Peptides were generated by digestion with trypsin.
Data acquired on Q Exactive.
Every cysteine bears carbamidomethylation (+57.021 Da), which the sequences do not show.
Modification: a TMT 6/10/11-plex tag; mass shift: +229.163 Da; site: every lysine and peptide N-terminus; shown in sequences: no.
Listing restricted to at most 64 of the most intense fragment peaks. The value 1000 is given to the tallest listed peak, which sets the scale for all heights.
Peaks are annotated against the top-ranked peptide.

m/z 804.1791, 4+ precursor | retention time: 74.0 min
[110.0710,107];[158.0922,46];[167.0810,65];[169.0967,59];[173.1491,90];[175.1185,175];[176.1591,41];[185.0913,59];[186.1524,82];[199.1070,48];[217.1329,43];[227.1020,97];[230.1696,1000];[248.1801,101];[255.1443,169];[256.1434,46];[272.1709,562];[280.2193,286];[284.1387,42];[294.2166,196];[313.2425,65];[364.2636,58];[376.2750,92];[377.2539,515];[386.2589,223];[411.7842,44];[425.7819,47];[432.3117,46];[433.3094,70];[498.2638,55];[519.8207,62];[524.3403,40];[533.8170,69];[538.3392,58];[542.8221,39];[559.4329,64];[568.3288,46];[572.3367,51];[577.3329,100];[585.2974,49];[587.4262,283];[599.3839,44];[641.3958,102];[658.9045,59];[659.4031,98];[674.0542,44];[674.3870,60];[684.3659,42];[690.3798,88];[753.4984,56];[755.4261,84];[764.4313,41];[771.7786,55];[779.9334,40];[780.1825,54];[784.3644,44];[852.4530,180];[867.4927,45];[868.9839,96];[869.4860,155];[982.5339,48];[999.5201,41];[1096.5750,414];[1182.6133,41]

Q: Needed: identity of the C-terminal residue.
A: Arginine, symbol R.

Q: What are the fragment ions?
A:
y(1)-NH3	158.0922
internal PS-H2O	167.0810
internal PA	169.0967
y(1)	175.1185
internal PS	185.0913
internal PE-CO	199.1070
internal PE	227.1020
intact tag	230.1696
y(2)-NH3	255.1443
internal PW-CO	256.1434
y(2)	272.1709
internal PW	284.1387
b(1)++	294.2166
b(3)-H3PO4++	377.2539
b(4)-H3PO4++	425.7819
y(4)	498.2638
b(6)-H3PO4++	533.8170
a(1)	559.4329
b(7)-H3PO4++	577.3329
y(5)	585.2974
b(1)	587.4262
internal PWK	641.3958
y(6)	684.3659
b(9)-H3PO4++	690.3798
b(3)-H3PO4	753.4984
y(8)	852.4530
internal PEPWK	867.4927
y(13)++	868.9839
y(13)++ isotope	869.4860
y(9)	999.5201
y(10)	1096.5750

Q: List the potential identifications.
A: KPS(+79.97)PSESPEPWKPFPAVSPEPR
ID confidence: strong

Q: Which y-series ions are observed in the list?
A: y1, y2, y4, y5, y6, y8, y9, y10 and y13.